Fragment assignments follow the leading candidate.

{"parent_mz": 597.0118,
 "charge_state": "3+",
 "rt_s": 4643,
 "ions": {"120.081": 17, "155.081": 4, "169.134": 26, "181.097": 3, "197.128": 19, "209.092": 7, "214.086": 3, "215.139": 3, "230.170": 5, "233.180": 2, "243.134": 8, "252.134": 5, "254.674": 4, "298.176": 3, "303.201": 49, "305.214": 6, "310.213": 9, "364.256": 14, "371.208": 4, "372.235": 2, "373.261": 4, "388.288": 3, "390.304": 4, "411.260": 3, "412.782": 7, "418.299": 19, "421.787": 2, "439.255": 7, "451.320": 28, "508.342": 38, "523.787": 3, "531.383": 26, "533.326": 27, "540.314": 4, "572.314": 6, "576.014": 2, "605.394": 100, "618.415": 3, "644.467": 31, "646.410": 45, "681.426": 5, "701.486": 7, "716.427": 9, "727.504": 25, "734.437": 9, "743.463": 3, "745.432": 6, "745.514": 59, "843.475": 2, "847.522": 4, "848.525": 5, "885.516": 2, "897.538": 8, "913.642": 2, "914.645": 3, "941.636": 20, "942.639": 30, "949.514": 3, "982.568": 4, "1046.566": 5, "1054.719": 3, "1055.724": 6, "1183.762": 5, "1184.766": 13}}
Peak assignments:
* 451.32 = y1 +K[TMTpro]
* 949.51 = y5
* 1046.57 = y6 +P
* 523.79 = y6++
* 572.31 = y7++ +P
* 418.30 = b1 +[TMTpro]-L
* 533.33 = b2 +D
* 646.41 = b3 +L
* 743.46 = b4 +P
* 897.54 = b6 +PG
* 681.43 = y3-CH4SO
* 885.52 = y5-CH4SO
* 982.57 = y6-CH4SO
* 540.31 = y7-CH4SO++
* 390.30 = a1
* 618.42 = a3
* 252.13 = PPG internal
* 120.08 = immonium F
* 305.21 = whole tag
Peptide call: [TMTpro]-LDLPPGFM[Oxidation]FK[TMTpro]
Reliability: firm, 99%
PTMs: a TMTpro tag on the N-terminus, oxidation on M8 and a TMTpro tag on K10
Error: -0.3 ppm
Matched intensity: 25%
Backbone bonds with an ion: 7 of 9
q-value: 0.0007
Protein: Myc box-dependent-interacting protein 1 (Bin1, O08539)
Position in protein: 510-519
Order taken from the database: F7-F9

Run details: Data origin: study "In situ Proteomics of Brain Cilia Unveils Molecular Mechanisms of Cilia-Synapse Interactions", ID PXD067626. Taxonomy: Mus musculus. Experimental condition: extract: streptavidin-enriched biotinylated proteins; fraction: fraction 10. Protease for the digest: trypsin. The fragments were produced by HCD.